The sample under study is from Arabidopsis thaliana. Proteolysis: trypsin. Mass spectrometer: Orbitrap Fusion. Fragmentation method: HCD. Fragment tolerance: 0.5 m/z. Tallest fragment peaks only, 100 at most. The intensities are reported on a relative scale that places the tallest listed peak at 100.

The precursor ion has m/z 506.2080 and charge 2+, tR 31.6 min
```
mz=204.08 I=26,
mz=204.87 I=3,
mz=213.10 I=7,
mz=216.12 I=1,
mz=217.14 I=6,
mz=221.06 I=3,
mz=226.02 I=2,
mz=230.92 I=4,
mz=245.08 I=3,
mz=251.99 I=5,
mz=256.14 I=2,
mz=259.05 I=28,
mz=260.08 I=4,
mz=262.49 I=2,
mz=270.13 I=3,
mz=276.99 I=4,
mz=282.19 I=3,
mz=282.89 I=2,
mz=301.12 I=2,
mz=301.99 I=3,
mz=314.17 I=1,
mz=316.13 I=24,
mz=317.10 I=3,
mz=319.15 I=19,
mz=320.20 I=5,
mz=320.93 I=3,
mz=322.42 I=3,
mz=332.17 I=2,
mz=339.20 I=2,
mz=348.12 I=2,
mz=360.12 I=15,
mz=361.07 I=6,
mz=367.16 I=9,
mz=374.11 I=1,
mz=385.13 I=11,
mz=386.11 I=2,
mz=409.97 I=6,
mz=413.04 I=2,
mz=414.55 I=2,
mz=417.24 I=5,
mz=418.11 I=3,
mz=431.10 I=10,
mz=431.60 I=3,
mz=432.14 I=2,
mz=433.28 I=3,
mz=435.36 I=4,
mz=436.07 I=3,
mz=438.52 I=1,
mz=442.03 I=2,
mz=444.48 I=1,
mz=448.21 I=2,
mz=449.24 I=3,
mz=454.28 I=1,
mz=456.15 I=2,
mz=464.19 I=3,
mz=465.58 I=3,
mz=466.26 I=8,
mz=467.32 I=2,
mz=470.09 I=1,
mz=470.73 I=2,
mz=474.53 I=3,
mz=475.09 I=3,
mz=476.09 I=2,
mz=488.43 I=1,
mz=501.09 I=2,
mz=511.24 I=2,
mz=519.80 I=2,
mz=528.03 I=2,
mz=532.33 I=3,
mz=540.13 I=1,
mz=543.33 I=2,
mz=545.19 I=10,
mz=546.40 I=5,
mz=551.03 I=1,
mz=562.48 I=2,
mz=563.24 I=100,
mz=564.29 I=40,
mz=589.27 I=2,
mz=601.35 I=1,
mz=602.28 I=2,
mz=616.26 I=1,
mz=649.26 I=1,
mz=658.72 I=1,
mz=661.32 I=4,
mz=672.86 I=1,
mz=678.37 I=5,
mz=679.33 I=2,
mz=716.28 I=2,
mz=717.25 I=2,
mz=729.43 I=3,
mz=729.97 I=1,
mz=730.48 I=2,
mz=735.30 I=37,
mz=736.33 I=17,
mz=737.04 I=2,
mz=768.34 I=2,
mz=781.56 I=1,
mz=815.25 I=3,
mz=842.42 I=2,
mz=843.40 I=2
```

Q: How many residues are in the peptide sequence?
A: Number of residues: 9.

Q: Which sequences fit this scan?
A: EM[Oxidation]GDPFDGK
Posterior probability: 0.99

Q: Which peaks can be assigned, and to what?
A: 204.08 is y(2) | 259.05 is b(2)-H2O | 276.99 is b(2) | 316.13 is b(3)-H2O | 319.15 is y(3) | 431.10 is b(4)-H2O | 466.26 is y(4) | 467.32 is y(4) isotope | 545.19 is y(5)-H2O | 563.24 is y(5) | 564.29 is y(5) isotope | 678.37 is y(6) | 679.33 is y(6) isotope | 735.30 is y(7) | 736.33 is y(7) isotope

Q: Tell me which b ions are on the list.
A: b2.

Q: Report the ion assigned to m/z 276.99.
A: Peak m/z 276.99 -> b(2): the first 2 residues (EM), charge 1+.